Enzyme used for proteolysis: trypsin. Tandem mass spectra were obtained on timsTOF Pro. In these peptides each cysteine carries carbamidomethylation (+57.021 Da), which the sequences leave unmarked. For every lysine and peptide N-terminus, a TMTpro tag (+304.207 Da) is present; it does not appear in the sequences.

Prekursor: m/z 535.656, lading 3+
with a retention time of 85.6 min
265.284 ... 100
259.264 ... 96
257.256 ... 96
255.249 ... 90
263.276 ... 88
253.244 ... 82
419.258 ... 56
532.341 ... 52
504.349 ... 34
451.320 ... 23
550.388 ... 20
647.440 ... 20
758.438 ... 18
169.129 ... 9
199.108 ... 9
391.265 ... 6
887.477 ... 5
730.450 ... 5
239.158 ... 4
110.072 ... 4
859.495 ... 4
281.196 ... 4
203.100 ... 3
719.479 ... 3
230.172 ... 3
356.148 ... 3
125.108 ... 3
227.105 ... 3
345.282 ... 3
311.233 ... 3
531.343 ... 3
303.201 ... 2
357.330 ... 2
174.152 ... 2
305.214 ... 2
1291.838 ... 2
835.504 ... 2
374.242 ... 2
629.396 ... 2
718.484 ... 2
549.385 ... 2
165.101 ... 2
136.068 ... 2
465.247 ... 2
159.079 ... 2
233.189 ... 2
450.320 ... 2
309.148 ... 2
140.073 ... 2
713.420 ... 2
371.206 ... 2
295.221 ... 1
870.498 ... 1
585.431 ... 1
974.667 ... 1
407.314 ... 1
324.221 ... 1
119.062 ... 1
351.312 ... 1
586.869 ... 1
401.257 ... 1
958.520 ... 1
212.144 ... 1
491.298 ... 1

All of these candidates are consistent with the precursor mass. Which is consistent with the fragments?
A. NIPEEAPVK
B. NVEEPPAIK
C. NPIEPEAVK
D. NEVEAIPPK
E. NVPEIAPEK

A, namely NIPEEAPVK.

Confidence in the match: 99%
Fragment ions: 419.258: b_1 | 532.341: b_2 | 504.349: a_2 | 451.320: y_1 | 550.388: y_2 | 647.440: y_3 | 758.438: b_4 | 391.265: a_1 | 887.477: b_5 | 356.148: internal PEE | 305.214: cleaved tag | 629.396: b_3 | 718.484: y_4 | 324.221: y_3++ | 958.520: b_6